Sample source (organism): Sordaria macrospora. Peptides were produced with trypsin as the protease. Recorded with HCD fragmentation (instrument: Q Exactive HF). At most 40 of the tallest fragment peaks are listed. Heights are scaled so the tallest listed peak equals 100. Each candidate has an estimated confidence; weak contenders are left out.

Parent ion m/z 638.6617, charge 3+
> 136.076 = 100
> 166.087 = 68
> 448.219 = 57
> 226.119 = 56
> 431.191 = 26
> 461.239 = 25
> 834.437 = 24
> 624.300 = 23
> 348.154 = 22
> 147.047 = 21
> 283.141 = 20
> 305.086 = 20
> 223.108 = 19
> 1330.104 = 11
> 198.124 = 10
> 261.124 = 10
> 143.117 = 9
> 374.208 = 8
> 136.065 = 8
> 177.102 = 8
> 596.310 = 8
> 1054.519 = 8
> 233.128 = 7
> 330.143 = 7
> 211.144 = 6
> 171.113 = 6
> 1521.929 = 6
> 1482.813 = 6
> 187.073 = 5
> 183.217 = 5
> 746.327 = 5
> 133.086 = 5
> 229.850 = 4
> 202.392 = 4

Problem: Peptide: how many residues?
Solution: Residue count: 17.

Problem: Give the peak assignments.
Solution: {"y1 +F": 166.087, "y2 +G": 223.108, "y4 +PQ": 448.219, "b3 +SPY": 348.154, "b4 +I": 461.239, "b5 +Y": 624.300, "b7 +PL": 834.437, "b9 +YG": 1054.519, "y4-NH3": 431.191, "b3-H2O": 330.143, "a5": 596.310, "int. GL-CO": 143.117, "int. GL": 171.113, "int. GE": 187.073, "int. PQ-CO": 198.124, "int. PL": 211.144, "int. PQ": 226.119, "int. PY-CO": 233.128, "int. PY": 261.124, "int. PQG": 283.141, "int. PYI": 374.208, "immonium Y": 136.076}

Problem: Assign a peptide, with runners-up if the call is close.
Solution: SPYIYPLYGLGELPQGF
Reliability: 0.99

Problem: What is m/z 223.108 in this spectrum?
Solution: m/z 223.108: y2, the last 2 residues (GF), charge 1+.